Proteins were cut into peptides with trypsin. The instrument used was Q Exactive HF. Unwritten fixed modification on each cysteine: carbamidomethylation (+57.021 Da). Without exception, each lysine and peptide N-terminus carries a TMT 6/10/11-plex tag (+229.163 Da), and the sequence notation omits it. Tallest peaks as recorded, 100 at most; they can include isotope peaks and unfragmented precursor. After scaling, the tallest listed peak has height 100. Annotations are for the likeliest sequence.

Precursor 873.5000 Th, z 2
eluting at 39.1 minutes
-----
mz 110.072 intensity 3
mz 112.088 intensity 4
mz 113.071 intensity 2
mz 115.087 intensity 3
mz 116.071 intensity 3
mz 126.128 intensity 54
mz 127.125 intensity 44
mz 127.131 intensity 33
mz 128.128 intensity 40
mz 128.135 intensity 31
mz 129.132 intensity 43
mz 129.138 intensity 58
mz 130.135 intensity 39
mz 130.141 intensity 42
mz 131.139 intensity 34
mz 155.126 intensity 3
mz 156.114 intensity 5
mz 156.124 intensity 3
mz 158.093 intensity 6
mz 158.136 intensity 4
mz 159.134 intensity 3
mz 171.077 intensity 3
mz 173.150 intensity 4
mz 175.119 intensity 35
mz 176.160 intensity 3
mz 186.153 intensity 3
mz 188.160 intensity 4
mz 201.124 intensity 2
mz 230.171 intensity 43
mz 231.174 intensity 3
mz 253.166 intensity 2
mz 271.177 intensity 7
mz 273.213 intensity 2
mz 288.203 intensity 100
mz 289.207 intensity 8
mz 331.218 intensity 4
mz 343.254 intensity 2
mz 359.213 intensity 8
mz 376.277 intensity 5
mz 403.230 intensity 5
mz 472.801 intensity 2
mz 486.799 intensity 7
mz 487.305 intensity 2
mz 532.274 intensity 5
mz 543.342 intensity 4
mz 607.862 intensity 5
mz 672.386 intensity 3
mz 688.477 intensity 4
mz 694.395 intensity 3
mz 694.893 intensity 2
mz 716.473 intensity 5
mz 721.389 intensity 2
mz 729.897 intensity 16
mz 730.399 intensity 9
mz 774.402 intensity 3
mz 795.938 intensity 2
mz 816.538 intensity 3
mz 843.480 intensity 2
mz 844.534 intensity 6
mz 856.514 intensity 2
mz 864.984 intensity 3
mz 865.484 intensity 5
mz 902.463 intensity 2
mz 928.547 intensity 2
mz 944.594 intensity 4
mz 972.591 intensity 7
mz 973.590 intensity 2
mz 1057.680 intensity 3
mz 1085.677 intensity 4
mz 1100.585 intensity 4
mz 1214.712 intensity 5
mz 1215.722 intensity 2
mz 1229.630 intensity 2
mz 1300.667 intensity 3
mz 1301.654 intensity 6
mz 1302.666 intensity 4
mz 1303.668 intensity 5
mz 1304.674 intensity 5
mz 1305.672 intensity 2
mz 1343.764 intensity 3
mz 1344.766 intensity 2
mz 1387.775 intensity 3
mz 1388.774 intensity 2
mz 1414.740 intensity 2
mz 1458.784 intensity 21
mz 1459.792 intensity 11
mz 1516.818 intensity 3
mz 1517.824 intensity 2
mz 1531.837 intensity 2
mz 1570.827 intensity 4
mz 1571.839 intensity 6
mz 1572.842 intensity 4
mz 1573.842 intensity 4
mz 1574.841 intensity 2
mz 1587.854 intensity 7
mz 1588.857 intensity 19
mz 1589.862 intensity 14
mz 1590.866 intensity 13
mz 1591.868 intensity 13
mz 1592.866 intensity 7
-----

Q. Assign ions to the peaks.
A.
* 175.12 = y1 +R
* 288.20 = y2 +L
* 403.23 = y3 +D
* 532.27 = y4 +E
* 774.40 = y6 +LE
* 902.46 = y7 +Q
* 1387.78 = y9 +KQ
* 694.40 = y9^2
* 359.21 = b1 +E
* 716.47 = b2 +K
* 844.53 = b3 +Q
* 972.59 = b4 +Q
* 1085.68 = b5 +L
* 543.34 = b5^2
* 1214.71 = b6 +E
* 607.86 = b6^2
* 1343.76 = b7 +E
* 672.39 = b7^2
* 1458.78 = b8 +D
* 729.90 = b8^2
* 158.09 = y1-17
* 271.18 = y2-17
* 721.39 = b8-17^2
* 331.22 = a1
* 688.48 = a2
* 816.54 = a3
* 944.59 = a4
* 1057.68 = a5
* 864.98 = precursor-17^2
* 112.09 = Imm-R-17
* 230.17 = cleaved tag
* 126.13 = tag reporter
* 127.13 = tag reporter
* 127.13 = tag reporter
* 128.13 = tag reporter
* 128.14 = tag reporter
* 129.13 = tag reporter
* 129.14 = tag reporter
* 130.14 = tag reporter
* 130.14 = tag reporter
* 131.14 = tag reporter
* 231.17 = cleaved tag+i
* 289.21 = y2+i
* 694.89 = y9^2+i
* 730.40 = b8^2+i
* 865.48 = precursor-17^2+i
* 973.59 = b4+i
* 1215.72 = b6+i
* 1344.77 = b7+i
* 1388.77 = y9+i
* 1459.79 = b8+i

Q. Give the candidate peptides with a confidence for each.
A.
1) EKQQLEEDLR (high)